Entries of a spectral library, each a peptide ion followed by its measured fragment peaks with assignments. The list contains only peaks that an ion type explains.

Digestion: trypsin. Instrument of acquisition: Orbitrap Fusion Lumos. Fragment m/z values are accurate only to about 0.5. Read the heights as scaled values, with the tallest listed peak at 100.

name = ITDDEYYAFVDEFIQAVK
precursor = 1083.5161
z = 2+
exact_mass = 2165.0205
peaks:
120.12,36.8 imm. F
136.10,66.3 imm. Y
147.12,41.4 y1
187.14,61.7 a2
215.12,53.8 b2
299.23,35.7 y3-H2O
312.18,36.3 b3-H2O
317.30,37.3 y3
330.28,44.7 b3
427.29,41.2 y4-H2O or b4-H2O
428.26,46.8 y4-NH3
445.30,92.6 y4
546.24,33.6 a5
558.36,75.3 y5
574.28,40.6 b5
709.36,55.0 a6
737.19,35.4 b6
834.42,37.1 y7
949.46,93.0 y8
1048.63,84.5 y9
1195.62,98.2 y10
1266.68,100.0 y11
1429.64,43.2 y12
END
ID confidence: firm, 99%

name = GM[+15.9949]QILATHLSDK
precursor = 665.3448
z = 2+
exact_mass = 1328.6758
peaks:
110.10,49.6 imm. H
129.15,60.6 y1-H2O
147.14,51.4 y1
187.10,19.0 b2-H2O
188.04,32.1 b2-NH3
205.16,44.0 b2
244.26,24.0 y2-H2O
262.22,22.7 y2
316.25,17.6 b3-NH3
333.18,81.9 b3
349.21,34.0 y3
418.27,23.5 a4
446.24,26.8 b4
462.28,35.3 y4
554.53,32.8 y10-H2O^2+
599.36,32.2 y5
656.46,25.9 parent-H2O^2+
700.37,39.4 y6
771.44,66.0 y7
884.48,100.0 y8
997.56,30.9 y9
1125.67,22.6 y10
END
ID confidence: firm, 99%

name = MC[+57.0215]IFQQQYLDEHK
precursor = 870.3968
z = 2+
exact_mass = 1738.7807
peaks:
110.11,14.3 imm. H
120.07,9.7 imm. F
129.09,15.6 y1-H2O
136.09,9.3 imm. Y
147.02,16.3 y1
264.17,17.0 a2
266.18,10.9 y2-H2O
274.10,8.3 b2-H2O
284.22,23.4 y2
292.10,100.0 b2
395.24,10.2 y3-H2O
405.15,36.0 b3
413.29,15.3 y3
524.29,6.5 a4
528.22,19.7 y4
641.29,18.3 y5
804.41,18.8 y6
932.54,9.1 y7
1043.50,14.5 y8-NH3
1060.57,9.9 y8
1335.61,7.9 y10
END
ID confidence: firm, 99%

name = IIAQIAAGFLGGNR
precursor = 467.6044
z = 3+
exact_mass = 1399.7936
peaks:
120.13,66.8 imm. F
175.16,18.8 y1
199.23,28.3 a2
227.18,14.9 b2
341.27,9.7 b7^2+
346.20,10.6 y3
386.18,11.8 y4-NH3
396.27,14.5 y8^2+
403.22,100.0 y4
404.08,10.0 y4 isotope
409.30,10.1 b4-NH3
426.27,15.9 b4
516.33,41.4 y5
720.41,17.0 y7
738.46,10.4 b8
791.38,14.5 y8
END
ID confidence: firm, 99%

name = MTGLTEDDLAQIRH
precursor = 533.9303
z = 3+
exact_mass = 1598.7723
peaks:
104.14,19.2 imm. M
110.25,22.2 imm. H
156.11,13.6 y1
205.19,25.4 a2
213.19,43.7 y3^2+
233.28,13.9 b2
272.22,19.8 b3-H2O
312.30,31.4 y2
425.32,27.0 y3
484.32,12.9 y8^2+
524.70,16.1 b10^2+
553.37,20.3 y4
579.50,19.2 b11-H2O^2+
588.39,100.0 b11^2+
599.41,30.4 y10^2+
624.41,30.9 y5
684.40,15.4 y12^2+
737.47,20.4 y6
852.54,12.9 y7
967.51,22.1 y8
1096.57,14.0 y9
END
ID confidence: firm, 99%